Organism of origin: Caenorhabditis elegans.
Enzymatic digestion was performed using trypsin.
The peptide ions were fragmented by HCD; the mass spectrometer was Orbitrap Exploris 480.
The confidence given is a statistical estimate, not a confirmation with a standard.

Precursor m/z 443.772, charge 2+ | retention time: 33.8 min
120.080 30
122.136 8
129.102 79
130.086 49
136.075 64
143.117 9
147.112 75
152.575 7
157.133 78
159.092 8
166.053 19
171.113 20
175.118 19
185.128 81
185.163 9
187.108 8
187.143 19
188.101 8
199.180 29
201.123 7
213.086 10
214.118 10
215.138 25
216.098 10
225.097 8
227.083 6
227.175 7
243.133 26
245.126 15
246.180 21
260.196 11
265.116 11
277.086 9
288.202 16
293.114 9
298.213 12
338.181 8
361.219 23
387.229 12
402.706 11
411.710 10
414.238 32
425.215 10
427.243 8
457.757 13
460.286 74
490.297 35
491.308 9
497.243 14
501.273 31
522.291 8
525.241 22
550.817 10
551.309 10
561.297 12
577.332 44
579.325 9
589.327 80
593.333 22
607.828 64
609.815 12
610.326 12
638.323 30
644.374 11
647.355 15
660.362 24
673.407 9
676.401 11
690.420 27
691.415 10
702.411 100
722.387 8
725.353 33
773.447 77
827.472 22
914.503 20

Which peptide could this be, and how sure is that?
LALEVVSR (99%)

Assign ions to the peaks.
y1+ (175.118); y3+ (361.219); y4+ (460.286); y5+ (589.327); y6+ (702.411); y7+ (773.447); y7++ (387.229); b2+ (185.128); b3+ (298.213); y2-NH3+ (245.126); a2+ (157.133)

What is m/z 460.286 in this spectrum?
Peak at m/z 460.286, assigned y4+: the last 4 residues (VVSR), charge 1+.

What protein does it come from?
Non-specific serine/threonine protein kinase (CELE_R10H10.7, Q19378), residues 182 to 189.

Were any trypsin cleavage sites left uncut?
None were missed.

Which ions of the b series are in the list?
b2 and b3.